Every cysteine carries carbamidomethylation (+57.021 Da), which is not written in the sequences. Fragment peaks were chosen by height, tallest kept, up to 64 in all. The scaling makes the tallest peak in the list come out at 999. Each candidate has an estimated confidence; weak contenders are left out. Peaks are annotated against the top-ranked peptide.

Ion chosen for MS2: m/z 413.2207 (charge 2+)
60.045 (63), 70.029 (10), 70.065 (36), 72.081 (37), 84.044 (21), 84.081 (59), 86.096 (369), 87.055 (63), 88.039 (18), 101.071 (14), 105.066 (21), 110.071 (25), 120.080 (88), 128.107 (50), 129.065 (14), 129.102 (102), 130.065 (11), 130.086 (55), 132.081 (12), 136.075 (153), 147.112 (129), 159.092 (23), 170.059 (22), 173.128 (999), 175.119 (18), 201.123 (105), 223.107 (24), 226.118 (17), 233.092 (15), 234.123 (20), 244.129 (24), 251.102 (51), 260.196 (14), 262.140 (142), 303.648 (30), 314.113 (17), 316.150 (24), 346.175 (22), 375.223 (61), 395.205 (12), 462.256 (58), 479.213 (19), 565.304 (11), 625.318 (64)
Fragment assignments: 60.045 = a1 | 84.081 = imm K-NH3 | 86.096 = imm L/I | 88.039 = imm D | 129.102 = y1-H2O | 130.086 = y1-NH3 | 136.075 = imm Y | 147.112 = y1 | 173.128 = a2 | 201.123 = b2 | 223.107 = YS-CO internal | 233.092 = YS-H2O internal | 244.129 = y2-H2O | 251.102 = YS internal | 262.140 = y2 | 316.150 = SLD internal | 346.175 = b3-H2O | 375.223 = y3 | 462.256 = y4 | 479.213 = YSLD internal | 625.318 = y5
Match: SIYSLDK (very high)
Modifications: none | Formula: C37H60N8O13 | Monoisotopic mass: 824.4280 Da | Cleavages seen: 5 of 6 | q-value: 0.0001 | Order taken from the database: S1-I2

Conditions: The study's record names Caenorhabditis elegans and Homo sapiens. Digested with trypsin. Instrument and fragmentation method: Q Exactive HF, HCD.